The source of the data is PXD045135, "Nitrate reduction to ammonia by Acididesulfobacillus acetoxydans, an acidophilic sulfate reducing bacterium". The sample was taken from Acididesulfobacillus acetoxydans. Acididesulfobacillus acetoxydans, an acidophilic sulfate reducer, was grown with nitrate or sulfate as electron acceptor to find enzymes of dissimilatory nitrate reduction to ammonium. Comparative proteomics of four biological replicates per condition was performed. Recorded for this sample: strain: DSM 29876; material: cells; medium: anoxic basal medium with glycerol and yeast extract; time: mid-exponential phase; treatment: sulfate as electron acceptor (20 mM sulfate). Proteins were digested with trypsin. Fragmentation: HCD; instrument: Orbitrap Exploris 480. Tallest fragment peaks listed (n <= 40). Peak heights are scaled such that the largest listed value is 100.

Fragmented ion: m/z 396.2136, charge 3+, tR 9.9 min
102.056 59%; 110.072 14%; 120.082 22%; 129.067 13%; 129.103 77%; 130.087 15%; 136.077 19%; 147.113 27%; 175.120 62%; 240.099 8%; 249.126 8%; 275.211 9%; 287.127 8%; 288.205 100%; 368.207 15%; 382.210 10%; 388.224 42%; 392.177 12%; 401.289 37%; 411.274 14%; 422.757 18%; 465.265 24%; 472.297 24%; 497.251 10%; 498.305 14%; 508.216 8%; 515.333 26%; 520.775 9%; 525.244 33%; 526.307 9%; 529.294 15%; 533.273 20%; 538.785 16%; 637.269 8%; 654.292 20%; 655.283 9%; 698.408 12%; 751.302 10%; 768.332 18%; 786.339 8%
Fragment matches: [(175.120, "y1+ +R"), (288.205, "y2+ +L"), (401.289, "y3+ +I"), (515.333, "y4+ +N"), (465.265, "y7++ +REE"), (529.294, "y8++ +Q"), (786.339, "b6+"), (498.305, "y4-NH3+"), (240.099, "b2-H2O+"), (525.244, "b4-H2O+"), (654.292, "b5-H2O+"), (768.332, "b6-H2O+"), (102.056, "a1+")]
Peptide call: EQREENILR
Probability: 99%
Alternatives: none in contention
Mods: none; Intensity explained: 48%; Bonds covered: 6 of 8; Observed mass: 1185.619 Da; Stretches of unproven order: R3-E5